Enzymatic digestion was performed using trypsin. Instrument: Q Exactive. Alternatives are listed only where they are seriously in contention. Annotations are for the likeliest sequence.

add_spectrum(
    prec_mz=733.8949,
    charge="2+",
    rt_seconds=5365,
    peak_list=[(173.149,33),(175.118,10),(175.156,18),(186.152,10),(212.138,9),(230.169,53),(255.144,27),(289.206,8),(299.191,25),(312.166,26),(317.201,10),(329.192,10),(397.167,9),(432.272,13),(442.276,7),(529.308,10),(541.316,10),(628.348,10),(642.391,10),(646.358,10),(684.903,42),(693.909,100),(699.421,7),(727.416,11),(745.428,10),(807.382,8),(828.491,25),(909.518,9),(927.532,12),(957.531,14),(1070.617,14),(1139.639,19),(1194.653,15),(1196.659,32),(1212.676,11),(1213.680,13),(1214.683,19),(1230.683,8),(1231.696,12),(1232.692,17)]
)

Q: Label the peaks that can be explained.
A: 175.118 = y1 +R, 329.192 = y3 +GP, 442.276 = y4 +L, 529.308 = y5 +S, 642.391 = y6 +L, 828.491 = y8 +SV, 957.531 = y9 +E, 1070.617 = y10 +L, 397.167 = b1 +(+229.16)-S(+79.97), 255.144 = y2-NH3, 312.166 = y3-NH3, 541.316 = b3-H3PO4, 628.348 = b4-H3PO4, 727.416 = b5-H3PO4, 807.382 = b5-H2O, 927.532 = b7-H3PO4, 684.903 = p-H3PO4^2, 230.169 = whole tag

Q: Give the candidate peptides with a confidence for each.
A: (+229.16)-S(+79.97)LESVLSLGPR
Probability correct: 0.99

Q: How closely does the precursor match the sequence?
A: That is an error of +0.5 ppm, since the calculated m/z is 733.8945.

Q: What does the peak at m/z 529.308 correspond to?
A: At m/z 529.308 the ion is y5, which denotes the last 5 residues (SLGPR), charge 1+.

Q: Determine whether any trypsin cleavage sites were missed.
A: None were missed.

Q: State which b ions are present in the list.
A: b1.